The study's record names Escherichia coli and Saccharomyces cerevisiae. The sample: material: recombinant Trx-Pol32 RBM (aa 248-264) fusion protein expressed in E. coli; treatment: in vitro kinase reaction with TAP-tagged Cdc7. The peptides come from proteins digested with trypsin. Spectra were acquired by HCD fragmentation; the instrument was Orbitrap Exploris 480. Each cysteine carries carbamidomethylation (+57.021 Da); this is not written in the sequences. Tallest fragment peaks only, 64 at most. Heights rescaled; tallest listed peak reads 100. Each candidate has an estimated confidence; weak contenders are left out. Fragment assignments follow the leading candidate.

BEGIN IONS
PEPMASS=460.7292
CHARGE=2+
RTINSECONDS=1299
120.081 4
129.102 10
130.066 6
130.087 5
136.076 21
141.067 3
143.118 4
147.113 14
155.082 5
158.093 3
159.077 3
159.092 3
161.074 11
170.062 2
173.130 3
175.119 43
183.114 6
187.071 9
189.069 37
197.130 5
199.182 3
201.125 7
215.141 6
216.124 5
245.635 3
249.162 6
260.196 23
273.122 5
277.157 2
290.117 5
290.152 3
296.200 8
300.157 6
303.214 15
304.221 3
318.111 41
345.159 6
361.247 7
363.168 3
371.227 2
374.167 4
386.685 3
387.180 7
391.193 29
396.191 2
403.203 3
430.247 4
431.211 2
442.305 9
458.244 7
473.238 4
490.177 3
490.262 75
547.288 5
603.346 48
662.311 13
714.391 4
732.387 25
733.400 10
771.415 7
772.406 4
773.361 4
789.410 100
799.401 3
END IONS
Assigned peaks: y1+ +R at 175.119; y3+ +TD at 391.193; y4+ +V at 490.262; y4++ at 245.635; y5+ +I at 603.346; y6+ +E at 732.387; y7+ +G at 789.410; b2+ +MG at 189.069; b3+ +E at 318.111; y1-NH3+ at 158.093; y2-NH3+ at 273.122; y3-NH3+ at 374.167; y4-NH3+ at 473.238; a2+ at 161.074; a3+ at 290.117; internal GE-CO at 159.077; internal VT-CO at 173.130; internal VT-H2O at 183.114; internal GE at 187.071; internal VT at 201.125; internal GEI at 300.157
Candidates, best first:
1) MGEIVTDR	99%
Mods: none
Molecular formula: C37H65N11O14S
Calculated monoisotopic mass: 919.4433 Da
Explained intensity: 64%
Neutral mass: 919.444 Da
Order not shown by the fragments: T6-D7